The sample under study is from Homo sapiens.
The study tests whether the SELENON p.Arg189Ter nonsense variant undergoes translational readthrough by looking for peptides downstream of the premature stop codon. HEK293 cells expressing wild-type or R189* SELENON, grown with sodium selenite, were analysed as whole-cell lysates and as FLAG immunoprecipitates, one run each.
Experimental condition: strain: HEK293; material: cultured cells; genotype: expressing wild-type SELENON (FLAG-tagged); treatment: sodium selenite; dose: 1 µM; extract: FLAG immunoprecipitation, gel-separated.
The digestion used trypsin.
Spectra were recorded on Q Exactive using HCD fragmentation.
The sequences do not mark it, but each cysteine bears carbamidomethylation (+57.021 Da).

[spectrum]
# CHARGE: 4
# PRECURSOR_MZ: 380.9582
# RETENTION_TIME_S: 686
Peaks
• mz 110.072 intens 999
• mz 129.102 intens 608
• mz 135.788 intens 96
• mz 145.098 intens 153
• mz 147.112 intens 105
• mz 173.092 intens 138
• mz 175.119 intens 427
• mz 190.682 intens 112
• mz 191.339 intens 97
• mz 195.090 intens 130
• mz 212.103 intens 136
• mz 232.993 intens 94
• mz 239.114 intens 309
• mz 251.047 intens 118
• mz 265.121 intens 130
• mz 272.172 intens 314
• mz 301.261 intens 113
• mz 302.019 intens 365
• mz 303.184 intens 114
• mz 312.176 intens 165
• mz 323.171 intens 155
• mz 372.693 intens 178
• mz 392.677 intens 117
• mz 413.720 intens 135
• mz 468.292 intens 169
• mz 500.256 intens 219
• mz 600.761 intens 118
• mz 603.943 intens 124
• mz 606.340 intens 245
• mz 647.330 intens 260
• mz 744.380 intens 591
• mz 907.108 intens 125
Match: ATHPNKKPFTSHR
Estimated confidence: 99%
Not ruled out: none close
Modifications: none; Mass error: +1.9 ppm; Matched intensity: 56%; Bonds covered: 7 of 12; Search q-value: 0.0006; Protein's organism: Homo sapiens; Precursor neutral mass: 1519.804 Da; Residues whose order the peaks leave open: A1-T2, P4-K7, T10-S11
Peak assignments: 110.072 [imm. H], 145.098 [a2], 173.092 [b2], 175.119 [y1], 212.103 [int PN], 239.114 [int TH], 312.176 [y2], 372.693 [y6^2], 468.292 [int PNKK], 500.256 [y4], 606.340 [y10^2], 647.330 [y5], 744.380 [y6]